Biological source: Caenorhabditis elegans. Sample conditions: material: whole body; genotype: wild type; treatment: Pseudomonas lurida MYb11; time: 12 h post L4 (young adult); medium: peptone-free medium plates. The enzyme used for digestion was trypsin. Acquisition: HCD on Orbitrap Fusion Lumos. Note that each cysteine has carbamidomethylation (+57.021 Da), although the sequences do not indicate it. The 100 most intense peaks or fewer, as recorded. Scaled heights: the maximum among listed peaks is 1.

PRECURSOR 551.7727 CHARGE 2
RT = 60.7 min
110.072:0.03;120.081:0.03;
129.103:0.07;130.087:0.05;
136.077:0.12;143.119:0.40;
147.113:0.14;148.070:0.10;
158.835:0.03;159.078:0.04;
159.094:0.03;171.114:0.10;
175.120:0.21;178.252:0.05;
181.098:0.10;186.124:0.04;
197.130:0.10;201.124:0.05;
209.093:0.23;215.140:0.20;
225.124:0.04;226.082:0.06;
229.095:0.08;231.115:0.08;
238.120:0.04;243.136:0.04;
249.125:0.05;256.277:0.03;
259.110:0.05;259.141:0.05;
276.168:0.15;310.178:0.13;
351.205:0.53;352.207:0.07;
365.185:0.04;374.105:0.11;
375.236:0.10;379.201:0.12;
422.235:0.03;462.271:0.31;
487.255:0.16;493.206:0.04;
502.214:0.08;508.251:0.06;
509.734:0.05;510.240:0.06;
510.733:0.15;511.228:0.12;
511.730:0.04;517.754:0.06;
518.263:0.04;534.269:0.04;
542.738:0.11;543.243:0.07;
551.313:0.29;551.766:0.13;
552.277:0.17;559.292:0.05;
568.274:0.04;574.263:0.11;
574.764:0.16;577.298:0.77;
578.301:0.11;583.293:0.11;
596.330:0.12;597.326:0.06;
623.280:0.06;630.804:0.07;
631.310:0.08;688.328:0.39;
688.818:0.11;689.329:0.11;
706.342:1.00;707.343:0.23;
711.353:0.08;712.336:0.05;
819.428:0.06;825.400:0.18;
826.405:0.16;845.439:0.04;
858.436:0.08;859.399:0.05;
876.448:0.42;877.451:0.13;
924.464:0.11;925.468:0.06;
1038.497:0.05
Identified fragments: 143.119 internal GL-CO, 171.114 internal GL, 175.120 y1, 201.124 internal VT, 209.093 b2-H2O, 215.140 internal LE-CO, 225.124 internal LE-H2O, 243.136 internal LE, 259.141 y2-NH3, 276.168 y2, 375.236 y3, 379.201 b4-H2O, 462.271 y4, 487.255 y9²⁺, 559.292 y5-H2O, 577.298 y5, 578.301 y5 M+1, 688.328 y6-H2O, 689.329 y6-H2O M+1, 706.342 y6, 707.343 y6 M+1, 819.428 y7, 858.436 y8-H2O, 876.448 y8, 877.451 y8 M+1
Assignment: EPGLEDSVTR (prob. 0.99)
Molecular formula: C45H75N13O19; Precursor error: +0.6 ppm; Protein match: Complex I-B14.7 (nduf-11, Q17512); Organism: Caenorhabditis elegans; Precursor neutral mass: 1101.531 Da